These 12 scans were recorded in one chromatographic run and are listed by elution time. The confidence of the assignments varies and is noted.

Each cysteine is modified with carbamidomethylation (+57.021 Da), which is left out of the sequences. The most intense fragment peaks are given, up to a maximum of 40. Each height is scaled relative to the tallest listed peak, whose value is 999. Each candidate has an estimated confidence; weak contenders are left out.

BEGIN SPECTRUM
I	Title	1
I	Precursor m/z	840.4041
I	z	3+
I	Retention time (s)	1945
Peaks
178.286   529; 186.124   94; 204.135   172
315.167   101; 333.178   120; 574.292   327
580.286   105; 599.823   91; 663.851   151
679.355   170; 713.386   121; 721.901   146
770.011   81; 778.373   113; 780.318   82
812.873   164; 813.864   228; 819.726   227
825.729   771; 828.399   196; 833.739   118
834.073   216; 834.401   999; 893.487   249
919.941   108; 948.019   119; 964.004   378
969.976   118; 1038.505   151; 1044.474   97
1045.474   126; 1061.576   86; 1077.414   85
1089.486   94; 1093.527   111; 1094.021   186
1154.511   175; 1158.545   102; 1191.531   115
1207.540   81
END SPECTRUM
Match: GKEQHVTIPAHQVNAEFFEEGK + an aluminium ion in place of three protons (+23.958 Da) (site open)
P(correct): 90%
Peak labels: y2+ 204.135, y3+ 333.178, y14++ 813.864, b2+ 186.124, b3+ 315.167, b5+ 580.286, b6+ 679.355, b8+ 893.487, b10+ 1061.576, b11++ 599.823, b12++ 663.851, b13++ 713.386, b19++ 1094.021, b20++ 1158.545, y9-NH3+ 1077.414, prec-H2O+++ 834.401

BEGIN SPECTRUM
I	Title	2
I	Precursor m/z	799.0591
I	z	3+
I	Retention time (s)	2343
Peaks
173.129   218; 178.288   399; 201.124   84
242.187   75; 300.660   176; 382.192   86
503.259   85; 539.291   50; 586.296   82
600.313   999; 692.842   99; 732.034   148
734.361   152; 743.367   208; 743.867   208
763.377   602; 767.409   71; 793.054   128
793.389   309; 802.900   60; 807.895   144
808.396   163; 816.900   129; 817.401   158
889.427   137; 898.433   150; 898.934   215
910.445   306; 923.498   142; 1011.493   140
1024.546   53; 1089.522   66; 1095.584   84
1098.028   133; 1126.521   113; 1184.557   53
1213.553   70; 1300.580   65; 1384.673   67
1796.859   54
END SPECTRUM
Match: SIGATTHVGVTASSDTFYPGQE(me)R
P(correct): 80%
Lower-ranked matches: another sequence or form (20%)
Peak labels: y4+ 503.259, y5+ 600.313, y5++ 300.660, y6+ 763.377, y6++ 382.192, y7+ 910.445, y8+ 1011.493, y9+ 1126.521, y10+ 1213.553, y11+ 1300.580, y21++ 1098.028, b2+ 201.124, b8+ 767.409, b10+ 923.498, b11+ 1024.546, b12+ 1095.584, b15+ 1384.673, b15++ 692.842, b16++ 743.367, b17++ 816.900, b18++ 898.433, y21-NH3++ 1089.522, b12-H2O++ 539.291, b16-H2O++ 734.361, b17-H2O++ 807.895, b18-H2O++ 889.427, a2+ 173.129, prec-H2O+++ 793.054, prec-NH3+++ 793.389, b16++ M+1 743.867, b17-H2O++ M+1 808.396, b17++ M+1 817.401, b18++ M+1 898.934

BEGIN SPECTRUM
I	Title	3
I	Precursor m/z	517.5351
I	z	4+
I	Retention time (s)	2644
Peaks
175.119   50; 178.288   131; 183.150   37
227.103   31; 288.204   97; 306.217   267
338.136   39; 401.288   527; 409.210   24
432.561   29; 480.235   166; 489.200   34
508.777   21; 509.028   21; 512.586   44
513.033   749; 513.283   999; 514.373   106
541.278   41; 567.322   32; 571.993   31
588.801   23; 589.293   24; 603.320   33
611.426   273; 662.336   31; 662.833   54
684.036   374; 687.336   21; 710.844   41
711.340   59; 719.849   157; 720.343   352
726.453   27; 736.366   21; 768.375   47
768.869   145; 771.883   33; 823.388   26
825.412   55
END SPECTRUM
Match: QPEVKEEKPEFDPILLR
P(correct): 90%
Peak labels: y1+ 175.119, y2+ 288.204, y3+ 401.288, y4+ 514.373, y5+ 611.426, y5++ 306.217, y6+ 726.453, b3-NH3+ 338.136, b7-NH3+ 823.388, b10-H2O++ 588.801, b10-NH3++ 589.293, b11-H2O++ 662.336, b11-NH3++ 662.833, b12-H2O++ 719.849, b12-NH3++ 720.343, b13-H2O++ 768.375, b13-NH3++ 768.869, b14-NH3++ 825.412, prec-H2O++++ 513.033, prec-NH3++++ 513.283, internal-PE 227.103, internal-PEFD 489.200

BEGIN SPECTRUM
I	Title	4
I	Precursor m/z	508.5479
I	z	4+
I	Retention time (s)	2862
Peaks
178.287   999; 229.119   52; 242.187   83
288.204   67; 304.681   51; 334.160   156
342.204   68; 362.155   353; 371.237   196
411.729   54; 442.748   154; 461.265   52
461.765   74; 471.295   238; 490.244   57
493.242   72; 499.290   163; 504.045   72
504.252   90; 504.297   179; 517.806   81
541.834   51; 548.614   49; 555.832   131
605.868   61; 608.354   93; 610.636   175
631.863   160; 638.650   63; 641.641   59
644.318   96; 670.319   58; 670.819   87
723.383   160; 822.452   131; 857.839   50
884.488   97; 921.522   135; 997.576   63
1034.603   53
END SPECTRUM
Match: RKLDE(me)LDLIVVDHPQVK
P(correct): 40%
Lower-ranked matches: R(me)KLDELDLIVVDHPQVK (20%); RKLD(me)ELDLIVVDHPQVK (15%); RK(me)LDELDLIVVDHPQVK (5%); another sequence or form (20%)
Peak labels, assuming the first: y4+ 471.295, y5+ 608.354, y5++ 304.681, y6+ 723.383, y7+ 822.452, y7++ 411.729, y8+ 921.522, y8++ 461.265, y9+ 1034.603, y9++ 517.806, y11++ 631.863, b7+ 884.488, b7++ 442.748, b8+ 997.576, b8++ 499.290, b9++ 555.832, prec-H2O++++ 504.045, prec-NH3++++ 504.297, internal-LD 229.119, internal-KL 242.187, internal-LDL 342.204

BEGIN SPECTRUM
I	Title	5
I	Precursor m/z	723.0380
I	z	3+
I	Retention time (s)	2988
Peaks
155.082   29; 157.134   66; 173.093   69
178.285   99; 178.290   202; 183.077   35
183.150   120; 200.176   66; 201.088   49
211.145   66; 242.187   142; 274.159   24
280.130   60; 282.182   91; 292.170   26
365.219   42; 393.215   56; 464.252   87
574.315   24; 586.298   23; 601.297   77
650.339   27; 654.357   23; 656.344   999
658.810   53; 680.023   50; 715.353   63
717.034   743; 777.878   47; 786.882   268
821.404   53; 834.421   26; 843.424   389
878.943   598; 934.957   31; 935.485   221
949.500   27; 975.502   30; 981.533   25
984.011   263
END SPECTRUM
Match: EAPLAIE(me)LDHDKVMNMQAK
P(correct): 90%
Peak labels: y7+ 821.404, y8+ 949.500, y10++ 601.297, y11++ 658.810, y12++ 715.353, y13++ 786.882, y14++ 843.424, y15++ 878.943, y16++ 935.485, y17++ 984.011, y17+++ 656.344, y18+++ 680.023, b2+ 201.088, y13-H2O++ 777.878, y14-H2O++ 834.421, y17-NH3++ 975.502, b2-H2O+ 183.077, b3-H2O+ 280.130, b4-H2O+ 393.215, b5-H2O+ 464.252, a2+ 173.093, prec-H2O+++ 717.034, internal-PL-CO 183.150, internal-PL 211.145, internal-APL 282.182

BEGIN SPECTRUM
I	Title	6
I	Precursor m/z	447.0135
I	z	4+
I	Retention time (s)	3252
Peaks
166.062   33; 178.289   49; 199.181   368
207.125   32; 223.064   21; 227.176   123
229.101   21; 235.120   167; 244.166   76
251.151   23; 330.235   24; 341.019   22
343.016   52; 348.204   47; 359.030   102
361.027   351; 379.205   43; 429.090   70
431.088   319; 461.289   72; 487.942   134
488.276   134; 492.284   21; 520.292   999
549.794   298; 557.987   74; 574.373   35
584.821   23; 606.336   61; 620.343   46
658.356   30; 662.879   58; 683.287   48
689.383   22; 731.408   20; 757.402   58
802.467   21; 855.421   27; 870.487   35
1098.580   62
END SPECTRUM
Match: LLPHIIPMLHQTFPK
P(correct): 99%
Peak labels: y2+ 244.166, y4+ 492.284, y5+ 620.343, y6+ 757.402, y6++ 379.205, y7+ 870.487, y9+ 1098.580, y9++ 549.794, y10++ 606.336, y11++ 662.879, y12++ 731.408, y12+++ 487.942, y13+++ 520.292, y14+++ 557.987, b2+ 227.176, b4+ 461.289, b5+ 574.373, a2+ 199.181, internal-PH-CO 207.125, internal-PM 229.101, internal-PH 235.120, internal-HI 251.151, internal-LPH 348.204, internal-PHIIPM 689.383, y12+++ M+1 488.276

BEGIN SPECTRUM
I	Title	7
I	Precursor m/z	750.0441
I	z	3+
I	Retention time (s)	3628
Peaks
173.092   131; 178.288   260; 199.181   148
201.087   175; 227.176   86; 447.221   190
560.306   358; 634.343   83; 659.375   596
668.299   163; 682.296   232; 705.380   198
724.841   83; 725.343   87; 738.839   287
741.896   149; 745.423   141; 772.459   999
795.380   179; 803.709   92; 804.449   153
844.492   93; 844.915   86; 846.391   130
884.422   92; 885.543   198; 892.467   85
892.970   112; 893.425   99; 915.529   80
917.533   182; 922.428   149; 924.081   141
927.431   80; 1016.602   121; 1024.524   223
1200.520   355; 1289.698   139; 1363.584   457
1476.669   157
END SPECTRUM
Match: no reliable match

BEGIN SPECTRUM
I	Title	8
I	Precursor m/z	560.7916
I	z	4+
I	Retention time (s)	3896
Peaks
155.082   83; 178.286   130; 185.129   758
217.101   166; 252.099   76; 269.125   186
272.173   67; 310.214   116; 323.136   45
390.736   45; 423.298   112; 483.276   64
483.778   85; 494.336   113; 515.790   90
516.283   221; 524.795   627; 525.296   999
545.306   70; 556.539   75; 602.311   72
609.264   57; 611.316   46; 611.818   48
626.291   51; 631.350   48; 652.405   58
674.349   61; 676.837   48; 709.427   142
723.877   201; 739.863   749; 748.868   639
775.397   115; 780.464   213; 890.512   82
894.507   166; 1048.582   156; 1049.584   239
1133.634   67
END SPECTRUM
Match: GHLKGEVADAVSGMLTELQER
P(correct): 90%
Peak labels: y4+ 545.306, y5+ 674.349, y6+ 775.397, b13++ 611.316, b14++ 676.837, b13-H2O++ 602.311, prec-NH3++++ 556.539, b13++ M+1 611.818

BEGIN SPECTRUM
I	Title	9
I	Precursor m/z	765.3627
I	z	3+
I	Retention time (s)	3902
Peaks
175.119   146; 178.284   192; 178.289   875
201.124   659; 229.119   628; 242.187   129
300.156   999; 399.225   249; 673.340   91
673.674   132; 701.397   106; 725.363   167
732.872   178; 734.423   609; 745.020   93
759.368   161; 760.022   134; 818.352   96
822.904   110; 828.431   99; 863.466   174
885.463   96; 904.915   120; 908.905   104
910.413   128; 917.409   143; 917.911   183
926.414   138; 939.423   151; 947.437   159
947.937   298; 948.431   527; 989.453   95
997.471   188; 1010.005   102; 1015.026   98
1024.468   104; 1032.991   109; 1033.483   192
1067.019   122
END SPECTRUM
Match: DLAVSSGSACTSASLEPSYVLR and an aluminium ion in place of three protons (+23.958 Da), position not fixed by the fragments
P(correct): 40%
Lower-ranked matches: another sequence or form (60%)
Peak labels: y1+ 175.119, y6+ 734.423, y17++ 904.915, y18++ 948.431, y20++ 1033.483, b2+ 229.119, b3+ 300.156, b4+ 399.225, y18-H2O++ 939.423, y19-NH3++ 989.453, y20-H2O++ 1024.468, a2+ 201.124

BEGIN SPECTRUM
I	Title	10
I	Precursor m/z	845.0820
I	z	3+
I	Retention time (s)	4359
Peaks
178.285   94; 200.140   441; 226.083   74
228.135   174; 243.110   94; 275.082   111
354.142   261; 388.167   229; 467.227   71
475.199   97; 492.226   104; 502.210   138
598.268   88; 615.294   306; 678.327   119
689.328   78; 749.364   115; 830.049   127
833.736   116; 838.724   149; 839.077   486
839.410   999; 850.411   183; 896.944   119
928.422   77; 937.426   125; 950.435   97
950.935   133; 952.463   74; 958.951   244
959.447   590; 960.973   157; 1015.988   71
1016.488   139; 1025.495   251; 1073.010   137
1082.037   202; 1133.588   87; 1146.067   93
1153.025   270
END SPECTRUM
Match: QNQLEQLAEQYDE(me)LKHEFEK
P(correct): 15%
Lower-ranked matches: QNQLEQLAE(me)QYDELKHEFEK (15%); QNQLEQLAEQYD(me)ELKHEFEK (5%); another sequence or form (65%)
Peak labels, assuming the first: y5+ 689.328, y14++ 896.944, y15++ 960.973, y16++ 1025.495, y17++ 1082.037, y18++ 1146.067, b2+ 243.110, y15-NH3++ 952.463, y16-H2O++ 1016.488, b2-NH3+ 226.083, b3-NH3+ 354.142, b4-NH3+ 467.227, prec-H2O+++ 839.077, prec-NH3+++ 839.410

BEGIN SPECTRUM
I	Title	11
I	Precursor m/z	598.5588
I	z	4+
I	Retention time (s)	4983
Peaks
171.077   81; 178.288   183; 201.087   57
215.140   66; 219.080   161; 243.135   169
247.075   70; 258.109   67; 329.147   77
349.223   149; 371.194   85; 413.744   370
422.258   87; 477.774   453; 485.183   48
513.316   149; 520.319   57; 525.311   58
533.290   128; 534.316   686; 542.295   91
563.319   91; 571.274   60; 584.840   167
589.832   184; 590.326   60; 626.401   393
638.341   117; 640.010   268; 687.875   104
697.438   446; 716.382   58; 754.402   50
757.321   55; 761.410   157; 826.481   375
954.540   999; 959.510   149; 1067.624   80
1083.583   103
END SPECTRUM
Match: no peptide assigned

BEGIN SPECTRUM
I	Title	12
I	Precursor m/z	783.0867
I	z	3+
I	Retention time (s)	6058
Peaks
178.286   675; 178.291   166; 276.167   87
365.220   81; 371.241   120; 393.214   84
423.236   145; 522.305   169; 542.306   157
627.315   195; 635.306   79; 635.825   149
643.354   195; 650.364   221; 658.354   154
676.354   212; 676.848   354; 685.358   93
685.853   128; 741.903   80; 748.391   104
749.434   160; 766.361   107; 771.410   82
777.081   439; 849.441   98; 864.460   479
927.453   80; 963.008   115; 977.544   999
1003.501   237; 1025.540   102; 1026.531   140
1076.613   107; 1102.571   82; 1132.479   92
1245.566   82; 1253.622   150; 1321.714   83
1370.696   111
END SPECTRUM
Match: DSSLRVPN(deam)GVSGTVIDVQVFTR
P(correct): 90%
Peak labels: y2+ 276.167, y3+ 423.236, y4+ 522.305, y5+ 650.364, y6+ 749.434, y7+ 864.460, y8+ 977.544, y9+ 1076.613, y12+ 1321.714, b6+ 658.354, b9+ 927.453, b10+ 1026.531, b14+ 1370.696, b14++ 685.853, b17++ 849.441, b19++ 963.008, b13-H2O+ 1253.622, b13-H2O++ 627.315, b14-H2O++ 676.848, prec-H2O+++ 777.081

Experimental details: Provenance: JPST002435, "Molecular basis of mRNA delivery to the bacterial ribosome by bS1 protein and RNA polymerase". organism=Escherichia coli. Experimental condition: fraction: peptide SEC fraction 8. Proteins were cut into peptides with trypsin. Instrument used: Orbitrap Fusion Lumos. Fragmentation used: HCD.